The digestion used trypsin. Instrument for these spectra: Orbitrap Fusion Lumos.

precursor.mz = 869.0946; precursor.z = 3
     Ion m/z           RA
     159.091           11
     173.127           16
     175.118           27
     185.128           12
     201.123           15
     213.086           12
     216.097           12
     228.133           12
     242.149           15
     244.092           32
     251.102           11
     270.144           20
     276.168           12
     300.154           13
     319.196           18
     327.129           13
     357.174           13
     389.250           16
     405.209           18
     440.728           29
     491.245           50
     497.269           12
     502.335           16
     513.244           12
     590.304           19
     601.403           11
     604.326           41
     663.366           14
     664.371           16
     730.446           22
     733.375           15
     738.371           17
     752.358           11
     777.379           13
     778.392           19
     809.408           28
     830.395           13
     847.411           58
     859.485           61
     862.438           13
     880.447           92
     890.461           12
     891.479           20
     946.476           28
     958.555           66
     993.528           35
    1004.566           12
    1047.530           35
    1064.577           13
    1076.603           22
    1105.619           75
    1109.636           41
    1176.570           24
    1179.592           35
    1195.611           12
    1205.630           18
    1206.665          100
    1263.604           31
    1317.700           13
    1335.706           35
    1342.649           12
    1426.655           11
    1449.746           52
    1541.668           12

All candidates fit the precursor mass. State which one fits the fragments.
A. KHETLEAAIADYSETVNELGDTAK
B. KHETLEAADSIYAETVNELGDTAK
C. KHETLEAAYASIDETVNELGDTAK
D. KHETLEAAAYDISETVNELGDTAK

A, peptide KHETLEAAIADYSETVNELGDTAK.

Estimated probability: 0.99
Fragment matches:
185.128: int AI
201.123: y2-NH3
216.097: int NE-CO
244.092: int NE
251.102: int YS
300.154: int IAD
319.196: y3
357.174: int NEL
405.209: b7^2+
440.728: b8^2+
491.245: y5
497.269: b9^2+
590.304: b11^2+
604.326: y6
733.375: y7
738.371: b6
809.408: b7
830.395: b15^2+
847.411: y8
862.438: b8-H2O
880.447: b8
946.476: y9
993.528: b9
1047.530: y10
1064.577: b10
1176.570: y11
1179.592: b11
1263.604: y12
1342.649: b12
1426.655: y13
1541.668: y14